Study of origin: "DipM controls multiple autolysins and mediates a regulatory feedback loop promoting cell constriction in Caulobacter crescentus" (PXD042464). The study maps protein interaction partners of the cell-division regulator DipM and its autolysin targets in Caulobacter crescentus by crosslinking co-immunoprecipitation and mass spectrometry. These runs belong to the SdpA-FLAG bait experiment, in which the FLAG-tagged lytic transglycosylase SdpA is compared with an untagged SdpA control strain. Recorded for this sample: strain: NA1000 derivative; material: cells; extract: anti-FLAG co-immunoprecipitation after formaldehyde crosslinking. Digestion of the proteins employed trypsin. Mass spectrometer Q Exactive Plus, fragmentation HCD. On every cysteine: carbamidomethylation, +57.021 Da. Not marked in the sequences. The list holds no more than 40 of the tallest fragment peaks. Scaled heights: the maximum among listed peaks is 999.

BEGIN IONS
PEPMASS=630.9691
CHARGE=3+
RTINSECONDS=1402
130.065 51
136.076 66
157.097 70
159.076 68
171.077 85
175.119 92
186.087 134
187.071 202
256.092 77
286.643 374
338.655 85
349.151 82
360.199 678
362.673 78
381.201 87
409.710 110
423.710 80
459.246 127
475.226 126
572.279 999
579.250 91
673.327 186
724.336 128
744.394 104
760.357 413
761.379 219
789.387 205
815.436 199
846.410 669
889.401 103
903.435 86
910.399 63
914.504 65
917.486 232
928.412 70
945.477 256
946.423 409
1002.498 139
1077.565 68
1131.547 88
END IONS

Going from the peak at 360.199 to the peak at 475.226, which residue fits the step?
The two peaks differ by 115.027; this matches aspartate (D), residue mass 115.027.

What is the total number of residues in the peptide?
Number of residues: 19.

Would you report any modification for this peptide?
No modification to report.

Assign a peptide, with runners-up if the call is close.
GYRDSPLGVGESTPDGAGR
Certainty: very high, 99%

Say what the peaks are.
136.076: immonium Y, 157.097: internal GV, 159.076: internal GE-CO, 175.119: y1, 187.071: internal GE, 286.643: y6^2+, 338.655: b6^2+, 360.199: y4, 423.710: b8^2+, 475.226: y5, 572.279: y6, 579.250: b5, 673.327: y7, 760.357: y8, 789.387: b7, 846.410: b8, 889.401: y9, 917.486: a9, 928.412: y10-H2O, 945.477: b9, 946.423: y10, 1002.498: b10, 1131.547: b11
Probably mixed in: GQYVAGVVEGGAR, charge 2, m/z 631.83; its peaks: 186.087: b2, 349.151: b3, 815.436: y9, 914.504: y10, 1077.565: y11